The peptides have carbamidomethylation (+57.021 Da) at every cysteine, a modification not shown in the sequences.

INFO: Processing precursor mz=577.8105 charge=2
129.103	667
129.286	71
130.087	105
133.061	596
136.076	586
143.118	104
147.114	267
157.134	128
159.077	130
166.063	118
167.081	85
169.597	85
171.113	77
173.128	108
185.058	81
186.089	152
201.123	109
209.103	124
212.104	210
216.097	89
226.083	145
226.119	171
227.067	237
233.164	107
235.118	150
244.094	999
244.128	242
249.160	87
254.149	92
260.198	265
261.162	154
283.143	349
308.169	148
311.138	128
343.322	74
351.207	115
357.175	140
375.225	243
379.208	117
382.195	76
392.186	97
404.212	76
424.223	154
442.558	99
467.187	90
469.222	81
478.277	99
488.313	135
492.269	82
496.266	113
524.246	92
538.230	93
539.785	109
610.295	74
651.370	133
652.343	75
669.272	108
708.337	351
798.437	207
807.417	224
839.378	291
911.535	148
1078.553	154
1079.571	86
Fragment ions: {"y(2) +KL": 260.198, "y(3) +D": 375.225, "y(4) +L": 488.313, "y(5) +Y": 651.370, "y(6) +F": 798.437, "y(7) +L": 911.535, "b(2) +DQ": 244.094, "b(3) +L": 357.175, "b(2)-H2O": 226.083, "b(2)-NH3": 227.067, "a(2)": 216.097, "int YLD": 392.186, "int LFY": 424.223, "imm Y": 136.076}
Best match: DQLFYLDKL
How sure: 99%
Other possibilities: none
Mods: none | Elemental formula: C55H83N11O16 | Monoisotopic mass: 1153.6019 Da | Mass error: +3.9 ppm | Explained intensity: 32% | Bond coverage: 6 of 8 | Neutral mass: 1153.606 Da | Stretches of unproven order: D1-Q2, K8-L9

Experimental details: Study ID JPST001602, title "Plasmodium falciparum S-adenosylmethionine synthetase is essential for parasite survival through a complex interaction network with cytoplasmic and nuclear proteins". The sample: organism: Plasmodium falciparum; strain: NF54; extract: streptavidin pull-down of biotinylated proteins; method: nanoLC-MS/MS Orbitrap Exploris 480 DDA positive mode. The protease used was trypsin. Fragmentation mode: HCD.